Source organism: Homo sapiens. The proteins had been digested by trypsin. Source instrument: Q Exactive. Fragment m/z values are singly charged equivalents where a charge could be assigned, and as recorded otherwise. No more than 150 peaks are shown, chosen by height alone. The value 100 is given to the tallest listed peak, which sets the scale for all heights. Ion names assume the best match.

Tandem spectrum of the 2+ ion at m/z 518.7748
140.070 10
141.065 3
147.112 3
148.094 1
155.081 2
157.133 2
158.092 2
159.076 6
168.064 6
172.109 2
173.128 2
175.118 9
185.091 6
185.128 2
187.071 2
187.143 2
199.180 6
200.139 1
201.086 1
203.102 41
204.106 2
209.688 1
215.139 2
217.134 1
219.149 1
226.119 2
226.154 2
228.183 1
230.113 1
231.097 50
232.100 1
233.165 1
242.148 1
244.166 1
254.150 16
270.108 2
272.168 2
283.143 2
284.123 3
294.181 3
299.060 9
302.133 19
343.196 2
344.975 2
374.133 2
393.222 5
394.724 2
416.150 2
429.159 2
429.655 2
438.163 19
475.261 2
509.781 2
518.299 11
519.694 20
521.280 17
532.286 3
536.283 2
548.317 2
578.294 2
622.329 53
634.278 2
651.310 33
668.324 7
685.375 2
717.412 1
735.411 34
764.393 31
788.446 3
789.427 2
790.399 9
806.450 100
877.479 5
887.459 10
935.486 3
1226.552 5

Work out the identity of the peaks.
y1 = 175.118, y3 = 393.222, y4 = 521.280, y5 = 622.329, y6 = 735.411, y7 = 806.450, y8 = 935.486, b2 = 231.097, b3 = 302.133, y1-NH3 = 158.092, y7-NH3 = 789.427, y7-H2O²⁺ = 394.724, b3-H2O = 284.123, a2 = 203.102, internal AL-CO = 157.133, internal AL = 185.128, internal LT-CO = 187.143, internal EA = 201.086, internal LT = 215.139, internal TQ = 230.113, internal LTQ = 343.196, a2 M+1 = 204.106, b2 M+1 = 232.100

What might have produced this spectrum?
TEALTQAFR (99%)